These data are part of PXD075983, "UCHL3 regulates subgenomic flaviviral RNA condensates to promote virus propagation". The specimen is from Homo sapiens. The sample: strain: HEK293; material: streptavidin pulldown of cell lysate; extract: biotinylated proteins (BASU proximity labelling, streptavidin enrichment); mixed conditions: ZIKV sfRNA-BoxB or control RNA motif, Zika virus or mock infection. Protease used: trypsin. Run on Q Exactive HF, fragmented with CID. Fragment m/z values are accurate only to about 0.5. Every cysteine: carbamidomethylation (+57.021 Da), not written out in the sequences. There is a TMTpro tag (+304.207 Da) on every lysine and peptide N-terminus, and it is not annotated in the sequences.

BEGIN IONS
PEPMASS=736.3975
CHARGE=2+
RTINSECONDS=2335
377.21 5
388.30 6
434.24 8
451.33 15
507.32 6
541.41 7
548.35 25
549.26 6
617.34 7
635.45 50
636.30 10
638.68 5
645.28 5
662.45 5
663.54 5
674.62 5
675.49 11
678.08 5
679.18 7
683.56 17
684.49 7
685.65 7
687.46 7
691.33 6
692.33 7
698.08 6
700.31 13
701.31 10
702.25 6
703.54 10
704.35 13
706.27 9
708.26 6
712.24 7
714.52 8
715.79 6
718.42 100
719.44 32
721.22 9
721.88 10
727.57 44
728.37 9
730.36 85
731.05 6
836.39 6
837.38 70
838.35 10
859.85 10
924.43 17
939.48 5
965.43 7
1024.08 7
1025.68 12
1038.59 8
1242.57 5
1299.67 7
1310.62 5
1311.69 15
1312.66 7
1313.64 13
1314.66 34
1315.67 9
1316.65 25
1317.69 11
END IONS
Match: ENSEQEK
P(correct): 60%
Fragment matches:
- 451.33: y1
- 548.35: b2
- 549.26: b2 M+1
- 617.34: b3-H2O
- 635.45: b3
- 636.30: b3 M+1
- 691.33: y3-NH3
- 708.26: y3
- 727.57: prec-H2O++
- 837.38: y4
- 838.35: y4 M+1
- 924.43: y5
- 1038.59: y6